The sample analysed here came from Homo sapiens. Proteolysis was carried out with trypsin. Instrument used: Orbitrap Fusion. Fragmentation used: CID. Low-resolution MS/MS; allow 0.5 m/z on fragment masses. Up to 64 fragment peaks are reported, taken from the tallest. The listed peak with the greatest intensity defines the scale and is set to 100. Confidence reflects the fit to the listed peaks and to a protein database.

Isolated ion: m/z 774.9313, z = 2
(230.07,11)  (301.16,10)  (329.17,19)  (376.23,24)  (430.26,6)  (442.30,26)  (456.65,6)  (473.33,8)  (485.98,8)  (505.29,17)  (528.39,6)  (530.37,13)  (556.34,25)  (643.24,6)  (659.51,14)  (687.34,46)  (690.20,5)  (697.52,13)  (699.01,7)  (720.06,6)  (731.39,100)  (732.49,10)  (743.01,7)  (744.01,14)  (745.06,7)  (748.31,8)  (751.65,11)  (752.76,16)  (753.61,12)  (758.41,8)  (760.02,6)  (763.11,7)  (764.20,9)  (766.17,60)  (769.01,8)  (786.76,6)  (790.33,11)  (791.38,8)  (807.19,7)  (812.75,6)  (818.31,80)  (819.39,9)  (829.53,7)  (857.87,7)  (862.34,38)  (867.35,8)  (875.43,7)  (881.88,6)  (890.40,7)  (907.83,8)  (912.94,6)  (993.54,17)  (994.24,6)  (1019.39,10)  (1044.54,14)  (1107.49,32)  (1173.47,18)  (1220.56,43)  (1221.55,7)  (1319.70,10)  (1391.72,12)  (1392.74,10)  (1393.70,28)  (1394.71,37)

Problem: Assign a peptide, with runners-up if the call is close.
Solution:
* [+229.1629]-VLNMMPEEK[+229.1629] [secure]

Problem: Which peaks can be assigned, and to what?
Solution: 731.39 (y4), 818.31 (b5), 766.17 (parent-H2O++), 687.34 (b4), 1220.56 (y8), 862.34 (y5), 1107.49 (y7), 442.30 (b2), 556.34 (b3), 376.23 (y1), 329.17 (b1), 1173.47 (b8), 993.54 (y6), 505.29 (y2), 1044.54 (b7), 732.49 (y4 iso1), 301.16 (a1), 819.39 (b5 iso1), 1221.55 (y8 iso1), 528.39 (a3)

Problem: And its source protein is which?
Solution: Tudor-interacting repair regulator protein (NUDT16L1, Q9BRJ7), residues 179 to 187.